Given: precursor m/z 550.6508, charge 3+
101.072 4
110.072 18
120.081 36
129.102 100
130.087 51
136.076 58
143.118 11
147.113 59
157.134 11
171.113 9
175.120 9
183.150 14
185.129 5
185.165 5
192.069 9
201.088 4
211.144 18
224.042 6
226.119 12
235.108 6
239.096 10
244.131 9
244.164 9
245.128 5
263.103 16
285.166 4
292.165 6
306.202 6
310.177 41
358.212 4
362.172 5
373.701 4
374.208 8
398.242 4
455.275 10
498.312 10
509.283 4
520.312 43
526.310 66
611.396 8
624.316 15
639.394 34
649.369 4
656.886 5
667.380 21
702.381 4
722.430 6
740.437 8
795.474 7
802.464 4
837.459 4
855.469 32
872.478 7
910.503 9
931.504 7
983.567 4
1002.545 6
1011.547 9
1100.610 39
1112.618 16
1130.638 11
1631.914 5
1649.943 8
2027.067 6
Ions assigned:
ion	m/z
y1 +K	147.113
y2 +Y	310.177
y4 +PL	520.312
y5 +F	667.380
y6 +K	795.474
y6(2+)	398.242
y7 +D	910.503
y8 +T	1011.547
b2 +QR	285.166
b4 +VA	455.275
b5 +A	526.310
b6 +L	639.394
b7 +T	740.437
b8 +D	855.469
b9 +K	983.567
b10 +F	1130.638
y1-18	129.102
y1-17	130.087
y2-18	292.165
b5-17	509.283
b7-18	722.430
b8-18	837.459
b10-18	1112.618
a1	101.072
a5	498.312
a6	611.396
prec	1649.943
VA-28 internal	143.118
AL-28 internal	157.134
VA internal	171.113
PL-28 internal	183.150
AL internal	185.129
PL internal	211.144
DK internal	244.131
FP internal	245.128
FPL internal	358.212
PLY internal	374.208
immonium F	120.081
immonium Y	136.076
Proposed peptide: QRVAALTDKFPLYK
Estimated probability: 99%
Modifications: none; Molecular formula: C77H124N20O20; Calculated monoisotopic mass: 1648.9301 Da; Precursor mass error: +0.3 ppm; Intensity explained: 78%; Species: Bacillus subtilis; Observed mass: 1648.931 Da; Order not shown by the fragments: Q1-R2, V3-A4, P11-L12

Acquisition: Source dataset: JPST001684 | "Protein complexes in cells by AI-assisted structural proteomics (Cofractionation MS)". Sample source (organism): Bacillus subtilis subsp. subtilis str. 168. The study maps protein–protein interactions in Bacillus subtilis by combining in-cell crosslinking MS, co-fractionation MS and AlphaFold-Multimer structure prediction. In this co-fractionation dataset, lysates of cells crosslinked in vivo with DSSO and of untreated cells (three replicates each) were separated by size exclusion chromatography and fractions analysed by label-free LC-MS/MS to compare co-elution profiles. Conditions of this sample: strain: 168. Digestion was done with trypsin. Recorded on Q Exactive.